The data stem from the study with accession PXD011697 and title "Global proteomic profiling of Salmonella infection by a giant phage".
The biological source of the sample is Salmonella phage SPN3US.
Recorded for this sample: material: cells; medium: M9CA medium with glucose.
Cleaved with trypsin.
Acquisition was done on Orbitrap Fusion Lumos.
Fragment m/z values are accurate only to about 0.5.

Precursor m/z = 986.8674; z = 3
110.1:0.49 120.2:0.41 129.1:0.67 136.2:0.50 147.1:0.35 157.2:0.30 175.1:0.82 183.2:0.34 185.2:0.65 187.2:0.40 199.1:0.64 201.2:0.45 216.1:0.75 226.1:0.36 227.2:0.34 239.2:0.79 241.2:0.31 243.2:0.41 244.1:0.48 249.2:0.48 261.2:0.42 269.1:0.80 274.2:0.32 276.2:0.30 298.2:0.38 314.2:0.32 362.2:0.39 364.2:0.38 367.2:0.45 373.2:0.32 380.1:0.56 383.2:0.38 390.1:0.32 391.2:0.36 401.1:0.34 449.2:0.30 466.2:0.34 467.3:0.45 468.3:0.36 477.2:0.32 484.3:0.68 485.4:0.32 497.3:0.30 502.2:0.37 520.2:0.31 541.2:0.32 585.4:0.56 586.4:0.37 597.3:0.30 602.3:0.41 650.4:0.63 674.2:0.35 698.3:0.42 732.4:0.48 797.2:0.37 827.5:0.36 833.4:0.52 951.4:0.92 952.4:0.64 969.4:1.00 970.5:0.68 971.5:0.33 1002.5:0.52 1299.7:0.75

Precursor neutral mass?
Applying (m/z − 1.00728) × 3 yields 2957.580 Da.

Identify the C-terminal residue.
Lysine, written K.

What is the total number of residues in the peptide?
27 residues long.

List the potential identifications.
DKFEIVTPSESILAEPTVSVVDKVVEK - 0.99

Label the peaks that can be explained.
120.2: imm F
129.1: y1-H2O
147.1: y1
216.1: a2
226.1: b2-H2O
244.1: b2
276.2: y2
391.2: b3
520.2: b4
602.3: y5
732.4: b6
833.4: b7
1002.5: y9
1299.7: y12